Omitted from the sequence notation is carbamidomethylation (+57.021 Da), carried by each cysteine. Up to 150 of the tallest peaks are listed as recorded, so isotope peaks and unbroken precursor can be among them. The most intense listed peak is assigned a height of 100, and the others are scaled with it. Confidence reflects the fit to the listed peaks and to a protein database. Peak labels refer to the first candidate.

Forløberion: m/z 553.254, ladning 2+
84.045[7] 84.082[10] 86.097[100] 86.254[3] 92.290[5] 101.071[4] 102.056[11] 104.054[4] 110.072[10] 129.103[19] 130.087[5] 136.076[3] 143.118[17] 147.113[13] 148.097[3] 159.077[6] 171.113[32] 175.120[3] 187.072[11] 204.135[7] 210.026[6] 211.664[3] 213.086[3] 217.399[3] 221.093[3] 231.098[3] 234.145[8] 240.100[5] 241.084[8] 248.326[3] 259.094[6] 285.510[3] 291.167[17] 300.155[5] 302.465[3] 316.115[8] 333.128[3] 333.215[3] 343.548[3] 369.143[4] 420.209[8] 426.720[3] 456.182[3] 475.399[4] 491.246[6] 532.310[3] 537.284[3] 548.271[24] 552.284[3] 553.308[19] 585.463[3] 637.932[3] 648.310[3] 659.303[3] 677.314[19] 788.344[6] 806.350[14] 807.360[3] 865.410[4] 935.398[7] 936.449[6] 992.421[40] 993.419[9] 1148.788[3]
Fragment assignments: 147.113 y1 | 204.135 y2 | 291.167 y3 | 420.209 y4 | 491.246 y5 | 548.271 y6 | 677.314 y7 | 806.350 y8 | 935.398 y9 | 992.421 y10 | 171.113 b2 | 300.155 b3 | 129.103 y1-H2O | 130.087 y1-NH3 | 659.303 y7-H2O | 788.344 y8-H2O | 143.118 a2 | 159.077 internal-GE-CO | 187.072 internal-GE | 231.098 internal-EE-CO | 241.084 internal-EE-H2O | 259.094 internal-EE | 316.115 internal-GEE | 84.045 imm(E-H2O) | 84.082 imm(K-NH3) | 86.097 imm(L/I) | 102.056 imm(E) | 807.360 y8 isotope | 993.419 y10 isotope
Hits:
  IGEEEGAESGK, high, 99%
Mods: none
Monoisotopic mass: 1104.4935 Da
From protein: OTU domain-containing protein (FUG_LOCUS35193, A0A2H3FFM4)
Protein positions: 271-281
Taxon: Gibberella zeae
Stretches of unproven order: none

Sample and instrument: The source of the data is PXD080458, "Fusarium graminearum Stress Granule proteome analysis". Material from Fusarium graminearum was analysed. Recorded for this sample: extract: stress granule-enriched fraction. The enzyme used for digestion was trypsin. For these measurements the instrument was Q Exactive.